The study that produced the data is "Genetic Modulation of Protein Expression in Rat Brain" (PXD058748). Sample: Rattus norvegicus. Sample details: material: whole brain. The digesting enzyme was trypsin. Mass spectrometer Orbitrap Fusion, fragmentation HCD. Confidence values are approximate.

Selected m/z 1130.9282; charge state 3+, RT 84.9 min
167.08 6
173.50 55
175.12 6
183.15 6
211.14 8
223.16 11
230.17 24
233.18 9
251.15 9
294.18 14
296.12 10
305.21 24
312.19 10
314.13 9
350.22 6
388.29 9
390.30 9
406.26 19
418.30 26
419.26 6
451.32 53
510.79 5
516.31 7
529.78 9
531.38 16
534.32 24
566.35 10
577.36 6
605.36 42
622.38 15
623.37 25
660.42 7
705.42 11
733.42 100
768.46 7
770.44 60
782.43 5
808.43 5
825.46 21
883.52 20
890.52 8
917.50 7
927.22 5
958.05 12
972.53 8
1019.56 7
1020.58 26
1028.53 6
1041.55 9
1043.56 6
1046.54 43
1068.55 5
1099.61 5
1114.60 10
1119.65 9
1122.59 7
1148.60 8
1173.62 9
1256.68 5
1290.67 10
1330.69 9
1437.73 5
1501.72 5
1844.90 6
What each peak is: 451.32 y1+ | 566.35 y2+ | 623.37 y3+ | 312.19 y3++ | 770.44 y4+ | 883.52 y5+ | 1020.58 y6+ | 510.79 y6++ | 1119.65 y7+ | 406.26 b1+ | 534.32 b2+ | 605.36 b3+ | 733.42 b4+ | 917.50 b6+ | 1046.54 b7+ | 1256.68 b9+ | 516.31 b2-H2O+ | 1028.53 b7-H2O+ | 577.36 a3+ | 705.42 a4+ | 183.15 PL-CO internal | 211.14 PL internal | 223.16 HI-CO internal | 251.15 HI internal | 296.12 PSE-H2O internal | 314.13 PSE internal | 350.22 IVH internal | 305.21 tag ion
Peptide: [TMTpro]-TQAQPSEPLTVEAGDSDQIVHIFGDK[TMTpro]
ID confidence: secure, 99%
Modifications: a TMTpro tag on the N-terminus and a TMTpro tag on K26
Monoisotopic mass: 3389.7600 Da
Precursor error: +0.8 ppm
Explained intensity: 60%
Cleavages seen: 14 of 25
Order not fixed by the main ion series: P5-S6, P8-L9, T10-I19
Apparently also in the isolation window: [TMTpro]-LLETEEEAAFPLGNATPR [z=2] - 175.12 y1+ | 531.38 b2+ | 660.42 b3+ | 825.46 y8+ | 890.52 b5+ | 972.53 y9+ | 1019.56 b6+ | 1043.56 y10+ | 1114.60 y11+ | 1148.60 b7+ | 1290.67 b9+ | 1437.73 b10+ | 1501.72 y14+ | 1844.90 y17+